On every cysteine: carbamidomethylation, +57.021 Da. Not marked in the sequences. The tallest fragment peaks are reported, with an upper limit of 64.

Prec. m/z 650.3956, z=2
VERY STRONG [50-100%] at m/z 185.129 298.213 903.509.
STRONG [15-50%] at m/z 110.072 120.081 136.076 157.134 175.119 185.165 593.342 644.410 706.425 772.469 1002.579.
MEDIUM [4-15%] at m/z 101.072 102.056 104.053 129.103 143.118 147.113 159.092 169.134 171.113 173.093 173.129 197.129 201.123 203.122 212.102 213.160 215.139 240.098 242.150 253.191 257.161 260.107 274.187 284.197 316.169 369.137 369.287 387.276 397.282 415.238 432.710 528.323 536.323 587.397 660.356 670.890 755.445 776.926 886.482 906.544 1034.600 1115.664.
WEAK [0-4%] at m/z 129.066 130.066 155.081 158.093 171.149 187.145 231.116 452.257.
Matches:
* LALVMQGSLLVR: 99%
Modifications: none
Formula: C58H106N16O15S
Precursor mass error: +1.7 ppm
Bonds covered: 8 of 11
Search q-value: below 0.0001
Protein match: Acyl-CoA dehydrogenase (Flavoprotein), adaptive response (Transcription activated by Ada) (aidB, Q0RSL7)
Location: 506-517
Observed mass: 1298.777 Da
Order not fixed by the main ion series: L1-A2, G7-L9
Fragment ions: 101.072 is immonium Q | 104.053 is immonium M | 157.134 is a2 | 158.093 is y1-17 | 173.129 is int SL-28 | 175.119 is y1 | 185.129 is b2 | 185.165 is int LV-28 | 201.123 is int SL | 203.122 is int VM-28 | 213.160 is int LV | 231.116 is int VM | 257.161 is y2-17 | 260.107 is int MQ | 274.187 is y2 | 284.197 is int ALV | 298.213 is b3 | 369.287 is a4 | 387.276 is y3 | 397.282 is b4 | 415.238 is int ALVM | 452.257 is y8(2+) | 528.323 is b5 | 644.410 is y6 | 755.445 is y7-17 | 772.469 is y7 | 886.482 is y8-17 | 903.509 is y8 | 1002.579 is y9 | 1115.664 is y10

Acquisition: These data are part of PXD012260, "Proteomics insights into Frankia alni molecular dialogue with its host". The sample under study is from Frankia alni ACN14a. The sample: strain: ACN14a. Protein digestion was performed with trypsin. Acquisition was done on Q Exactive.